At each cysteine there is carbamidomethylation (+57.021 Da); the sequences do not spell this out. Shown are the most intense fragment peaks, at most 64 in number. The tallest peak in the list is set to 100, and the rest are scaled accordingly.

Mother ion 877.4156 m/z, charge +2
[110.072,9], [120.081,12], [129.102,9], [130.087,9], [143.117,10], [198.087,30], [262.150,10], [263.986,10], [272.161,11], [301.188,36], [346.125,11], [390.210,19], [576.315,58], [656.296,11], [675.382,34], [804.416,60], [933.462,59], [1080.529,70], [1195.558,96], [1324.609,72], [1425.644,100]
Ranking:
1. GTGLTEDFEEVSVQSR: 99%
Modified residues: none
Formula: C73H116N20O30
Theoretical neutral mass: 1752.8166 Da
Precursor error: +0.0 ppm
Share of listed intensity explained: 89%
Cleavages seen: 10 of 15
Protein match: Photosystem II stability/assembly factor (A0A3Q7FFY2)
Residues: 319-334
Species: Solanum lycopersicum
Order not fixed by the main ion series: G1-L4, S12-V13, S15-R16
Peaks accounted for: y12 (1425.644), y10 (1195.558), y11 (1324.609), y9 (1080.529), y7 (804.416), y8 (933.462), y5 (576.315), y6 (675.382), b3-H2O (198.087), y3 (390.210), Imm-F (120.081), TED internal (346.125), TGL internal (272.161), b7-H2O (656.296), y2 (262.150)

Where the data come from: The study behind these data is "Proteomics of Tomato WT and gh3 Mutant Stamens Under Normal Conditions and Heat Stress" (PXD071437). Sampled organism(s): Solanum lycopersicum. Conditions of this sample: strain: Micro-Tom; material: stamens from 10 mm floral buds. Proteins were cut into peptides with trypsin. The peptides were measured on Q Exactive.